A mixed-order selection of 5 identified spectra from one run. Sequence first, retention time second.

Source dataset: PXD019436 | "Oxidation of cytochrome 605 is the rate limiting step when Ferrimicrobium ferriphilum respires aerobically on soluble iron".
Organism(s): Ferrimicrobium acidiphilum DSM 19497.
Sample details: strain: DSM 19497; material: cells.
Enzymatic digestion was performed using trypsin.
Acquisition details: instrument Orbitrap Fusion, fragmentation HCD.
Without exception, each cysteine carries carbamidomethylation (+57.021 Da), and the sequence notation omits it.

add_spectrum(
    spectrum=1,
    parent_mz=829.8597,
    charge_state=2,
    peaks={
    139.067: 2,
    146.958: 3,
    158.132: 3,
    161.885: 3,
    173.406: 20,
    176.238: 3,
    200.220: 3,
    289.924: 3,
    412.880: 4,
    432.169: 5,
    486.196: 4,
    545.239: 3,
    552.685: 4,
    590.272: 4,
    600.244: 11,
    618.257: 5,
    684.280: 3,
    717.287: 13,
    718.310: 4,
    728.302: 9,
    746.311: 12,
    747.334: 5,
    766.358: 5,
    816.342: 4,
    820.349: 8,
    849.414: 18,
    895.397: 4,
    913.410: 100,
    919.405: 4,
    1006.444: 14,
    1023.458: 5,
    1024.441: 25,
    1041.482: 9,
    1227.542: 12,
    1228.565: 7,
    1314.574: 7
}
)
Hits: {"TDGASWQPVGDM[Oxidation]LHE": "95%"}
Annotated peaks: b5 432.169, y4 545.239, b6-H2O 600.244, b6 618.257, y6 717.287, a7 718.310, b7-H2O 728.302, b7 746.311, b14-H2O²⁺ 747.334, y7 816.342, y8-CH4SO 849.414, y8-H2O 895.397, y8 913.410, y9-H2O 1023.458, y9-NH3 1024.441, y9 1041.482, y10 1227.542, y11 1314.574
Eluted at 31.1 min

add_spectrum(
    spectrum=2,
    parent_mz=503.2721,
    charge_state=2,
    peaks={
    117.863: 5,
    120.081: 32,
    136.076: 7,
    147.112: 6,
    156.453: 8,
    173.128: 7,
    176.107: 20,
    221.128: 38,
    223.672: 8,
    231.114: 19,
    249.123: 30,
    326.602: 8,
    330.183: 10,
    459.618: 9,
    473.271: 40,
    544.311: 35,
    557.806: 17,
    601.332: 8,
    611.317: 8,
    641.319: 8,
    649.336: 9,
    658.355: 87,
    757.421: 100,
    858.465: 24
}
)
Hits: {"FTVNAPASAK": "99%"}
Annotated peaks: imm(F) 120.081, y1 147.112, a2 221.128, b2-H2O 231.114, b2 249.123, b3-H2O 330.183, y5 473.271, y6 544.311, y7-NH3 641.319, y7 658.355, y8 757.421, y9 858.465
Eluted at 22.2 min

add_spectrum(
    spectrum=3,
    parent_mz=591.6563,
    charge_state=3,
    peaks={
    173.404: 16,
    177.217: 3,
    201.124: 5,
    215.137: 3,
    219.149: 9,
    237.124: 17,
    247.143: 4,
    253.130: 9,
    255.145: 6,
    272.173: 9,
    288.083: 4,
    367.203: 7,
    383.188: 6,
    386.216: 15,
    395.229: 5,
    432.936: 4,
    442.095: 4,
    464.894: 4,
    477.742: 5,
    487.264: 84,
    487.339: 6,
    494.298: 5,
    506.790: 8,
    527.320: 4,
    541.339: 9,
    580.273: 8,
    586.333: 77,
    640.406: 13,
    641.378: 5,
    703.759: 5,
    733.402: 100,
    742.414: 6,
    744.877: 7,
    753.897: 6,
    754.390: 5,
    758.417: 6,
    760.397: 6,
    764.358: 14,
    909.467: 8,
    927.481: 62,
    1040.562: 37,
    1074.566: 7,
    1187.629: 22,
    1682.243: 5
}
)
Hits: {"GKIQ[Deamidated]IVGDDIFVTNPR": "95%"}
Annotated peaks: internal-VT 201.124, internal-FV-CO 219.149, internal-FV 247.143, y2-NH3 255.145, y2 272.173, internal-GDD 288.083, y6²⁺ 367.203, y3 386.216, y4 487.264, b5 541.339, y5 586.333, b6 640.406, y6 733.402, b9-H2O 909.467, b9 927.481, b10 1040.562, b11 1187.629
Eluted at 32.7 min

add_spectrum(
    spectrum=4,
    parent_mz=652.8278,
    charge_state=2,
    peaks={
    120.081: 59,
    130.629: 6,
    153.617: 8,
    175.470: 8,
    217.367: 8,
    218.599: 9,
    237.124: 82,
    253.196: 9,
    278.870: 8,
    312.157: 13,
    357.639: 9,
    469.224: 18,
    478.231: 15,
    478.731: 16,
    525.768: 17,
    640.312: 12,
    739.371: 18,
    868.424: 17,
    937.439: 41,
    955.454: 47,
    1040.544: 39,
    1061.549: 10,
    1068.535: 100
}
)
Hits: {"ERPEQVESIFA": "99%"}
Annotated peaks: imm(F) 120.081, y2 237.124, b8-H2O²⁺ 469.224, b8²⁺ 478.231, b8²⁺ iso1 478.731, b9-H2O²⁺ 525.768, b5 640.312, b6 739.371, b7 868.424, b8-H2O 937.439, b8 955.454, a9 1040.544, b9 1068.535
Eluted at 32.7 min

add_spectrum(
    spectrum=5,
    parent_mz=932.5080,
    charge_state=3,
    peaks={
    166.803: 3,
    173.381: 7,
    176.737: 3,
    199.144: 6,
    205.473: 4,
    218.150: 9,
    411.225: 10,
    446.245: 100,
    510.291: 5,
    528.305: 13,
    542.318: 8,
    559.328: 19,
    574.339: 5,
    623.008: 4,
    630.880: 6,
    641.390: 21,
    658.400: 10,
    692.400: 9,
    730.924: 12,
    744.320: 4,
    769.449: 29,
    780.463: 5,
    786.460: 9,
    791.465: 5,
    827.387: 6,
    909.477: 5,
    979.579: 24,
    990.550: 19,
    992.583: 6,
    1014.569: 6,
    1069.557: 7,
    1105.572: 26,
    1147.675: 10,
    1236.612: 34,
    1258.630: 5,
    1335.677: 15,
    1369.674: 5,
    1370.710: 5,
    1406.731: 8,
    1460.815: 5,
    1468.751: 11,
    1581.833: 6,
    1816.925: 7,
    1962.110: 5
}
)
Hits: {"VVVTEIQPLPALEAVMDGFQVLPMAK": "99%"}
Annotated peaks: b2 199.144, y2 218.150, internal-PALE 411.225, y4 446.245, b5-H2O 510.291, b5 528.305, y5 559.328, b6 641.390, y6 658.400, b7 769.449, y7 786.460, b9 979.579, y9 990.550, y20-NH3²⁺ 1069.557, y10 1105.572, b11 1147.675, y11 1236.612, y12 1335.677, y13 1406.731, y17 1816.925
Eluted at 56.7 min